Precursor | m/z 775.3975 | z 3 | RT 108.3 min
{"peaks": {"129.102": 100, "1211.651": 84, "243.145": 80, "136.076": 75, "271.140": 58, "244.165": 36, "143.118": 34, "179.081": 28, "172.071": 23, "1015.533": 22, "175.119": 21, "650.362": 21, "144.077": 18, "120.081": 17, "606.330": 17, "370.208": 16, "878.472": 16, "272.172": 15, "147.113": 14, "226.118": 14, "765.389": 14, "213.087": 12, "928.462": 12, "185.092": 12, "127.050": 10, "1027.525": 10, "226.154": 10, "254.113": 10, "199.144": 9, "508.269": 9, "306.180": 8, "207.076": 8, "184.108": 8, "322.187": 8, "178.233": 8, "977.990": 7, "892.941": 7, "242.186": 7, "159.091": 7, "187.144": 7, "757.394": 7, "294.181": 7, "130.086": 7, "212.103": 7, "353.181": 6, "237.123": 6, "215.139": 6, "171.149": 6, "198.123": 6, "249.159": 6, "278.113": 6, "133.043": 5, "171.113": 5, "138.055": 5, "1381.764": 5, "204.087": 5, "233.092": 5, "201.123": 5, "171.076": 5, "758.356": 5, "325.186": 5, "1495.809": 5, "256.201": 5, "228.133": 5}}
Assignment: [Carbamidomethyl]-NVVVAC[Carbamidomethyl]ENGLPVHLDQSIFR 0.85
PTMs: carbamidomethylation on the N-terminus and carbamidomethylation on C6
Formula: C101H162N30O31S
Error: -1.6 ppm
Bond coverage: 14 of 19
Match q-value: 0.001
Species: Homo sapiens
Precursor neutral mass: 2323.171 Da
Residues whose order the peaks leave open: C6-E7, G9-L10, P11-V12, Q16-I18
Labelled peaks: 120.081 (F immonium) | 133.043 (C(cam) immonium) | 143.118 (int VA-CO) | 144.077 (a1) | 171.113 (int VA) | 171.149 (int VV-CO) | 172.071 (b1) | 175.119 (y1) | 199.144 (int VV) | 201.123 (int SI) | 243.145 (a2) | 254.113 (b2-NH3) | 271.140 (b2) | 322.187 (y2) | 353.181 (b3-NH3) | 370.208 (b3) | 508.269 (y8^2) | 606.330 (y10^2) | 650.362 (y5) | 765.389 (y6) | 878.472 (y7) | 892.941 (y15^2) | 928.462 (y16^2) | 977.990 (y17^2) | 1015.533 (y8) | 1027.525 (y18^2) | 1211.651 (y10) | 1381.764 (y12) | 1495.809 (y13)

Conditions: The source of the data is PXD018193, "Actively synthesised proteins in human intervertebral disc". Sample species: Homo sapiens. Recorded for this sample: material: annulus fibrosus; treatment: ex vivo explant culture with heavy arginine and lysine in hypoxia (1% oxygen); time: 7 days; medium: arginine- and lysine-free alpha-MEM with 10% dialysed FBS, Arg6 and Lys4. Cleaved with trypsin. These are HCD spectra acquired on Orbitrap Fusion Lumos.